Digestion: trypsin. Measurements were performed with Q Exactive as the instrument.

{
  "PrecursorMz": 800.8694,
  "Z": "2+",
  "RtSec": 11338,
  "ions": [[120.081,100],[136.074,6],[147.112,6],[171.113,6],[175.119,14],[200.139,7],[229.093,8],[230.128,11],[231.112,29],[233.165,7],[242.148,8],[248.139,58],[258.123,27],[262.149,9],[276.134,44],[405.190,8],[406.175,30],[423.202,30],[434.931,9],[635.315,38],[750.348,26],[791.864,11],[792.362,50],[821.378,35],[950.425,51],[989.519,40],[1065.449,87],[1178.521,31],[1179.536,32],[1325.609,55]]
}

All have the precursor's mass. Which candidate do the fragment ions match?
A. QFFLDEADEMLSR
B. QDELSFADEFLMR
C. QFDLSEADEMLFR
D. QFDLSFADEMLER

A.

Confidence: confident, 99%
Matched peaks:
175.119	y1
262.149	y2
635.315	y5
750.348	y6
821.378	y7
950.425	y8
1065.449	y9
1178.521	y10
1325.609	y11
276.134	b2
423.202	b3
258.123	b2-H2O
405.190	b3-H2O
406.175	b3-NH3
248.139	a2
791.864	p-H2O++
792.362	p-NH3++
120.081	imm. F